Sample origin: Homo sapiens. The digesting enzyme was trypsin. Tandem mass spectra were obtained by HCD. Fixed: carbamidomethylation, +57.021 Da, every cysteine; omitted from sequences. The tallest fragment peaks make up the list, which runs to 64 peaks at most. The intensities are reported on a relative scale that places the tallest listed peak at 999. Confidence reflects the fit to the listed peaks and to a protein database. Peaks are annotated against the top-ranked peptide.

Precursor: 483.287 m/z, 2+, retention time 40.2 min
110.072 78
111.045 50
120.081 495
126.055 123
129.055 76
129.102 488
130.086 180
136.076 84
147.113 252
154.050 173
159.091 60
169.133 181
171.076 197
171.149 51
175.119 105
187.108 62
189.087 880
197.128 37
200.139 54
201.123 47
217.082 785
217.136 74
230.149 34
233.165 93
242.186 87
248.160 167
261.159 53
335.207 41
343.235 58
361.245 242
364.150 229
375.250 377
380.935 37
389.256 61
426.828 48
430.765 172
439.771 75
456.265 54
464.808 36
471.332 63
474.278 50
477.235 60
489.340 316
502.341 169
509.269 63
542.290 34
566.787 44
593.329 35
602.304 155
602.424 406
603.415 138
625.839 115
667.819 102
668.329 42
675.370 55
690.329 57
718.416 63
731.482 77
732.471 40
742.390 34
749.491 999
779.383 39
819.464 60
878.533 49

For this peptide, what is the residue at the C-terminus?
K, that is, lysine.

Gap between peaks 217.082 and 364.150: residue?
Delta = 147.068; match: phenylalanine (F) (residue mass 147.068).

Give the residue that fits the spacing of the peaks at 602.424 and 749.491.
Observed difference: 147.067. Matching residue: phenylalanine (F). Residue mass: 147.068.

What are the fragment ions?
y1 147.113
y3 361.245
y4 489.340
y5 602.424
y6 749.491
y6++ 375.250
y7 878.533
y7++ 439.771
b2 217.082
b3 364.150
b4 477.235
b7 819.464
y1-H2O 129.102
y1-NH3 130.086
y2-H2O 242.186
y3-H2O 343.235
y4-H2O 471.332
y6-H2O 731.482
y6-NH3 732.471
y7-H2O++ 430.765
a2 189.087
parent-H2O++ 474.278
internal KT 230.149
internal FL-CO 233.165
internal FL 261.159
internal FLK 389.256
immonium F 120.081

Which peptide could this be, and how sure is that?
- SEFLKTLK (0.85)
- SEFLKLTK (0.10)
Two adjacent residues could be the other way round.

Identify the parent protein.
Vasculin-like protein 1 (GPBP1L1, Q9HC44), residues 323 to 330.

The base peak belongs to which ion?
Identity of m/z 749.491: y6 - the last 6 residues (FLKTLK), charge 1+.

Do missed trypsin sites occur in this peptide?
Yes; the enzyme missed 1, after K5.